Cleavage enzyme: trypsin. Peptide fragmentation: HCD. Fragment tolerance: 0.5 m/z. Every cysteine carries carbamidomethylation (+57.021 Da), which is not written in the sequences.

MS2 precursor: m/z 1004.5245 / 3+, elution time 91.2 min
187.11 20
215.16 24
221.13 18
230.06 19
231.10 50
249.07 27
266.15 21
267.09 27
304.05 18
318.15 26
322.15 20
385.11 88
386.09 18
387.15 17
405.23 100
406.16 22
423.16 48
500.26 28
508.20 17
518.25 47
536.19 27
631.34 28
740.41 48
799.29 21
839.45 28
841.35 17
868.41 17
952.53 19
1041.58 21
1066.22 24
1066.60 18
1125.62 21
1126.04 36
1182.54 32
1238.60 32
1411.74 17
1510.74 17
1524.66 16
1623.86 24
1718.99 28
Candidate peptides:
- SSFTILLSNTETHEEKEILVLLEHQT: 0.90
Calculated mass: 3010.5499 Da
Error: +0.6 ppm
Cleavages seen: 9 of 25
Measured neutral mass: 3010.552 Da
Specificity: one end was not made by the enzyme
Residues the ladder does not order: S1-F3, S8-I18, L21-E23, H24-T26
Peaks accounted for:
405.23 b4-H2O
385.11 y3
231.10 y2-NH3
740.41 y6
423.16 b4
518.25 b5-H2O
1126.04 y19^2+
1182.54 y20^2+
1238.60 y21^2+
631.34 b6-H2O
839.45 y7
536.19 b5
406.16 b4-H2O iso1
322.15 b3
952.53 y8
230.06 y2-H2O
386.09 y3 iso1
304.05 b3-H2O
508.20 a5